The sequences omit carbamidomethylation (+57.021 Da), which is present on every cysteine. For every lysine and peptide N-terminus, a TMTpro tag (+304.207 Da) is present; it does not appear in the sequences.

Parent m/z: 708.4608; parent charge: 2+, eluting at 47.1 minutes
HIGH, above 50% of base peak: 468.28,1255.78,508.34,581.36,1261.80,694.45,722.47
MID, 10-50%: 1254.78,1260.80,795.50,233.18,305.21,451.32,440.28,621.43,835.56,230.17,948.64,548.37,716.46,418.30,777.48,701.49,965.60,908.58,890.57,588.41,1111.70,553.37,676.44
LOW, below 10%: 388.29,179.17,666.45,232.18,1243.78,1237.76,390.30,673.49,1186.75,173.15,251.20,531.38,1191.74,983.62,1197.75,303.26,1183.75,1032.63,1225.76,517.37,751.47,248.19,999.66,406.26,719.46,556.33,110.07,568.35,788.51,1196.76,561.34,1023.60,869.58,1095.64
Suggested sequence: YLLTLGK, probability 70%; or YLITLGK, probability 30%
Measured neutral mass: 1414.907 Da
Annotated peaks for the leading candidate:
m/z 305.21: intact tag
m/z 440.28: a(1)
m/z 451.32: y(1)
m/z 468.28: b(1)
m/z 508.34: y(2)
m/z 553.37: a(2)
m/z 581.36: b(2)
m/z 621.43: y(3)
m/z 666.45: a(3)
m/z 676.44: b(3)-H2O
m/z 694.45: b(3)
m/z 722.47: y(4)
m/z 777.48: b(4)-H2O
m/z 795.50: b(4)
m/z 835.56: y(5)
m/z 890.57: b(5)-H2O
m/z 908.58: b(5)
m/z 948.64: y(6)
m/z 965.60: b(6)

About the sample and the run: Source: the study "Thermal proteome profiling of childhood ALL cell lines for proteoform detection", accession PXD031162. In terms of species, the sample is from Homo sapiens. The peptides come from proteins digested with trypsin. How were the spectra acquired? On Q Exactive HF, using HCD.